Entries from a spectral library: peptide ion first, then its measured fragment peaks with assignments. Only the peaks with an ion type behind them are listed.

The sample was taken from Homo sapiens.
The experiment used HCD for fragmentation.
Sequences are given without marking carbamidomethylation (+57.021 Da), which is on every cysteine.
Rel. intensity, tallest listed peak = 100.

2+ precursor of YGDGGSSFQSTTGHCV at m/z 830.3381
145.061 8 GS internal
193.097 10 a2
195.087 12 GH internal
221.092 47 b2
230.076 8 GDG internal
260.106 8 y2-H2O
278.116 61 y2
287.100 11 GDGG internal
336.119 49 b3
415.175 57 y3
472.197 50 y4
519.185 15 b6-H2O
537.193 12 b6
573.245 53 y5
674.292 59 y6
761.331 100 y7
871.365 13 y8-H2O
872.362 78 y8-NH3
889.378 71 y8
1036.453 88 y9
1123.475 69 y10
1210.508 46 y11
1267.544 17 y12
1324.556 21 y13
1439.588 17 y14
1496.605 19 y15
Estimated confidence: confident